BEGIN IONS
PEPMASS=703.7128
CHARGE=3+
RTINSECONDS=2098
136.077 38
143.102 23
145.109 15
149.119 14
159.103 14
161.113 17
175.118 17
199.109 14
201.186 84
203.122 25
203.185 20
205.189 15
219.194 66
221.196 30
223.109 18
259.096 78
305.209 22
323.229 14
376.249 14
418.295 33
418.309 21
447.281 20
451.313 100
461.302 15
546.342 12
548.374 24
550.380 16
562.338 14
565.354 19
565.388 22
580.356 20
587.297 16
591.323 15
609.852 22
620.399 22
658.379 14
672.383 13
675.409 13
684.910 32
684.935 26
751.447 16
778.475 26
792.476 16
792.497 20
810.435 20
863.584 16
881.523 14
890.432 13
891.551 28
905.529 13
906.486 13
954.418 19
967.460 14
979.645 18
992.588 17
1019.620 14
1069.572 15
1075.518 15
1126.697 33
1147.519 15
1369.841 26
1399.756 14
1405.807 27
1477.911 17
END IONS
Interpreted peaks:
* 175.118 = y1+
* 954.418 = y8+
* 418.295 = b1+
* 792.497 = b5+
* 136.077 = immonium Y
* 305.209 = tag ion
Best match: (+304.21)-LFIGGISYSTDEM(+15.99)SLR
Reliability: 90%
Formula: C86[13C]7H149N22[15N]O30S
Calculated monoisotopic mass: 2108.0767 Da
Precursor error: +18.9 ppm
Intensity explained: 10%
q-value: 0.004
Precursor neutral mass: 2108.117 Da

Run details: Species: Arachis hypogaea. Conditions of this sample: run type: fraction series; material: shell; extract: high-pH reversed-phase peptide fraction; itraq channels: mixed treatment conditions. The proteins were cleaved with trypsin. Source instrument: TripleTOF 5600.